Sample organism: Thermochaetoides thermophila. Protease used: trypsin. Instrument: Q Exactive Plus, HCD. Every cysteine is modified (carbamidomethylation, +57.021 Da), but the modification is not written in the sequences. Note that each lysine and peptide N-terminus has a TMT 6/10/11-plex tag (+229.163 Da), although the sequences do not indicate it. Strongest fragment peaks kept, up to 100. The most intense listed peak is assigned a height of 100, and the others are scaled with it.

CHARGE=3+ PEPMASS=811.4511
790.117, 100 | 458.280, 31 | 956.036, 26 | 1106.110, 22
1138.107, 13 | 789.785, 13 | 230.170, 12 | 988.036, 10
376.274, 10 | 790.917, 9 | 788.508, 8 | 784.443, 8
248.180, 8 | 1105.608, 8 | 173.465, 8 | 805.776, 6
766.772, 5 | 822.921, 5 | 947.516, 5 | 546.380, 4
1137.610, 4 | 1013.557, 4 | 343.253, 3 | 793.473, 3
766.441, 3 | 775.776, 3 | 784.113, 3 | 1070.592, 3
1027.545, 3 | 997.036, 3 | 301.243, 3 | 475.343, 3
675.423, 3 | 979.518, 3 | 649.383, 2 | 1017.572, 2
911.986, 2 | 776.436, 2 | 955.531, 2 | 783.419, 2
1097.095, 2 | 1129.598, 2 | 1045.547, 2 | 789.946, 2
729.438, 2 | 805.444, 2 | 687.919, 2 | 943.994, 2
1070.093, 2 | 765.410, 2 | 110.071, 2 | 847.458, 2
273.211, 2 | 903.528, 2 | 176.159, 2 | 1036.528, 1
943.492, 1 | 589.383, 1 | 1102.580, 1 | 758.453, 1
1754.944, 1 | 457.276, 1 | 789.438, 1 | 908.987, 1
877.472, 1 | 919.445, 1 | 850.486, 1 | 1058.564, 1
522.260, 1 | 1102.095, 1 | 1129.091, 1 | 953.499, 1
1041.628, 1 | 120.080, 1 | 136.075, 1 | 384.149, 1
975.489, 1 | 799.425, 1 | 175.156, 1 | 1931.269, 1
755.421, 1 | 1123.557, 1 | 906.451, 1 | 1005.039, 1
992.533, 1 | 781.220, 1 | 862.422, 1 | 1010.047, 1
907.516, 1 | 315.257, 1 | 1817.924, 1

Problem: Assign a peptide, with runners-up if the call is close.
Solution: LDPNNAGM[Oxidation]KNDLEAVK
Est. probability: 99%

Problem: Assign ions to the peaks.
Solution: 790.117 -> p-64^3+, 458.280 -> b2, 956.036 -> y14-64^2+, 230.170 -> tag ion, 988.036 -> y14^2+, 376.274 -> y1, 788.508 -> y5, 805.776 -> p-17^3+, 822.921 -> b11^2+, 546.380 -> y3, 343.253 -> b1, 475.343 -> y2, 675.423 -> y4, 1017.572 -> y7, 783.419 -> b5, 1045.547 -> y15^2+, 789.946 -> y10^2+, 805.444 -> p-18^3+, 687.919 -> y8^2+, 943.994 -> b13^2+, 765.410 -> b10^2+, 903.528 -> y6, 755.421 -> a5, 315.257 -> a1

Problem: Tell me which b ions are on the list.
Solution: b1, b2, b5, b10, b11 and b13.

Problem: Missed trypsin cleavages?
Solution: 1, namely after K9.